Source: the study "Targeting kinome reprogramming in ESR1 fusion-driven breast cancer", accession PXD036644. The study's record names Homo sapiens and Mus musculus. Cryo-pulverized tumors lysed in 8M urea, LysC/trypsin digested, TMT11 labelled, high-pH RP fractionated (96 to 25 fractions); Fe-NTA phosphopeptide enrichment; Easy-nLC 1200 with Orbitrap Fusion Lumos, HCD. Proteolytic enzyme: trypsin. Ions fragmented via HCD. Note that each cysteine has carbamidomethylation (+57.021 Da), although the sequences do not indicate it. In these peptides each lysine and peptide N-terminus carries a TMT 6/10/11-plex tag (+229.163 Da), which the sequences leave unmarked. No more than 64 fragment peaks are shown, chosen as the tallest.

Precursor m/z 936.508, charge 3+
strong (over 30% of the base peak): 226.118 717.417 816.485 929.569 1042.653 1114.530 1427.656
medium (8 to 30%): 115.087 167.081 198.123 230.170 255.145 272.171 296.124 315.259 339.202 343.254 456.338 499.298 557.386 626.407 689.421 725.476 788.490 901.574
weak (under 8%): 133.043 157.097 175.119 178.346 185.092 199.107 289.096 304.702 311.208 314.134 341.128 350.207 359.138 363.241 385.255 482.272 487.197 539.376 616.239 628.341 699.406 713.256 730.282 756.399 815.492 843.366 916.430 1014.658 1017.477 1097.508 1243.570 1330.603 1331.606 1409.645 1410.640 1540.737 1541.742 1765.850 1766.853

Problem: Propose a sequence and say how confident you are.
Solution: ILTCVLLPQLPSEPTCQENLPR
Confidence: 0.90

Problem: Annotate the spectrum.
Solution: 133.043 -> immonium C(cam), 157.097 -> int. PS-CO, 167.081 -> int. PS-H2O, 175.119 -> y1, 185.092 -> int. PS, 198.123 -> int. PQ-CO, 199.107 -> int. PT, 226.118 -> int. PQ, 230.170 -> intact tag, 255.145 -> y2-NH3, 272.171 -> y2, 289.096 -> int. CQ, 296.124 -> int. PSE-H2O, 314.134 -> int. PSE, 315.259 -> a1, 339.202 -> int. LPQ, 341.128 -> int. PTC-H2O, 343.254 -> b1, 359.138 -> int. PTC, 385.255 -> y3, 456.338 -> b2, 482.272 -> y4-NH3, 487.197 -> int. PTCQ, 499.298 -> y4, 539.376 -> b3-H2O, 557.386 -> b3, 616.239 -> int. PTCQE, 628.341 -> y5, 689.421 -> a4, 699.406 -> b4-H2O, 717.417 -> b4, 730.282 -> int. PTCQEN, 756.399 -> y6, 788.490 -> a5, 816.485 -> b5, 901.574 -> a6, 916.430 -> y7, 929.569 -> b6, 1014.658 -> a7, 1017.477 -> y8, 1042.653 -> b7, 1097.508 -> y9-NH3, 1114.530 -> y9, 1243.570 -> y10, 1330.603 -> y11, 1331.606 -> y11 iso1, 1409.645 -> y12-H2O, 1410.640 -> y12-NH3, 1427.656 -> y12, 1540.737 -> y13, 1541.742 -> y13 iso1, 1765.850 -> y15, 1766.853 -> y15 iso1